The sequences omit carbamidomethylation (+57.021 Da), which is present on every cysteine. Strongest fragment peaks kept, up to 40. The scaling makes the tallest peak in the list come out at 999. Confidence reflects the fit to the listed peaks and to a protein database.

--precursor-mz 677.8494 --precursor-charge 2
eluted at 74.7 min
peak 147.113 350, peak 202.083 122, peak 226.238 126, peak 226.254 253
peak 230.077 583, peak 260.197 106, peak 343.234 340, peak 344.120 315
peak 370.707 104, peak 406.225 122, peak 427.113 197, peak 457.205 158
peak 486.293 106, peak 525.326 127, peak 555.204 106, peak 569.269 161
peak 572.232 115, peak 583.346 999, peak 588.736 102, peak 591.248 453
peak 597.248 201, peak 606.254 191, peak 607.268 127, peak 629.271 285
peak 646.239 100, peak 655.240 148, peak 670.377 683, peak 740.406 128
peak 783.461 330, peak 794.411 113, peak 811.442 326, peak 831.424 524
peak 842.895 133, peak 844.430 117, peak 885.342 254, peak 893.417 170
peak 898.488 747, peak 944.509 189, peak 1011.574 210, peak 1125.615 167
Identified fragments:
147.11	y1 +K
260.20	y2 +L
486.29	y4 +PE
583.35	y5 +P
670.38	y6 +S
783.46	y7 +L
898.49	y8 +D
1011.57	y9 +L
1125.62	y10 +N
230.08	b2 +ND
344.12	b3 +N
457.21	b4 +L
572.23	b5 +D
555.20	b5-NH3
202.08	a2
Potential peptides:
- NDNLDLSPPELK | confident, 99%
Modified residues: none | Formula: C58H95N15O22 | Calculated monoisotopic mass: 1353.6776 Da | Error: +4.9 ppm | Backbone bonds with an ion: 9 of 11 | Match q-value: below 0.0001 | Precursor neutral mass: 1353.684 Da | Residues the ladder does not order: N1-D2, P9-E10

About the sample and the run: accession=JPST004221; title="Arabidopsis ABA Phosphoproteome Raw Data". The sample is from Arabidopsis thaliana. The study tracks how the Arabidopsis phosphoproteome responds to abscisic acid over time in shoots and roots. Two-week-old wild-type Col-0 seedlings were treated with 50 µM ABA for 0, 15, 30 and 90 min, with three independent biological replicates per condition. Sample details: strain: Col-0; genotype: wild type; material: shoot; treatment: abscisic acid (ABA); dose: 50 µM; time: 90 min; extract: phosphopeptide enrichment (HAMMOC). Digested with trypsin. Run on Q Exactive, fragmented with HCD.